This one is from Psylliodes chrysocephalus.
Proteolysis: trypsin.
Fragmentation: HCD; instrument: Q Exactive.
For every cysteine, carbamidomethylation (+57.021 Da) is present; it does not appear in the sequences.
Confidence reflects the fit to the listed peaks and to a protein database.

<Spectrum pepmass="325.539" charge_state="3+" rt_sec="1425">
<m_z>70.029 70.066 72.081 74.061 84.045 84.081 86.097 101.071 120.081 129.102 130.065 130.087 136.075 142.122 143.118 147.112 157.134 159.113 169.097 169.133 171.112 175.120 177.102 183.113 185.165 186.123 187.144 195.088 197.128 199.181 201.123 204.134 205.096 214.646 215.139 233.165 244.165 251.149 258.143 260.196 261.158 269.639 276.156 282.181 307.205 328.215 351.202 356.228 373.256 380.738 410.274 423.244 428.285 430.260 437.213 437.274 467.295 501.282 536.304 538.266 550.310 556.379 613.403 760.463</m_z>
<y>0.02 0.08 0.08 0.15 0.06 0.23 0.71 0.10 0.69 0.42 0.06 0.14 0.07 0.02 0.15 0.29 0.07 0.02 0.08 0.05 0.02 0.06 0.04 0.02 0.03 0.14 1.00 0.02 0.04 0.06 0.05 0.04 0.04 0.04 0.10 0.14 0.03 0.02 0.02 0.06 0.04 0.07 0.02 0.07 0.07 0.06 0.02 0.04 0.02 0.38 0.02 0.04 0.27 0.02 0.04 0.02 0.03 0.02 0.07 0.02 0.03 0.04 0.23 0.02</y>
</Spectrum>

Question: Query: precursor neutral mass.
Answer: It is 973.595 Da, since (m/z − 1.00728) × 3 gives that value.

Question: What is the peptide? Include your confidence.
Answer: {"TLFGKPALK": 0.99}

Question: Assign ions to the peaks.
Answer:
immonium P 70.066
y1++ 74.061
immonium K-NH3 84.081
immonium L/I 86.097
immonium F 120.081
y1-H2O 129.102
y1-NH3 130.087
y1 147.112
PA internal 169.097
FG-CO internal 177.102
GK internal 186.123
a2 187.144
b2-H2O 197.128
FG internal 205.096
y4++ 214.646
b2 215.139
LF-CO internal 233.165
y2 260.196
LF internal 261.158
PAL internal 282.181
y6++ 307.205
y7++ 380.738
y4-H2O 410.274
y4 428.285
y8++ 437.274
y5 556.379
y6 613.403
y7 760.463

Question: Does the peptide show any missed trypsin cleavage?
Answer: No.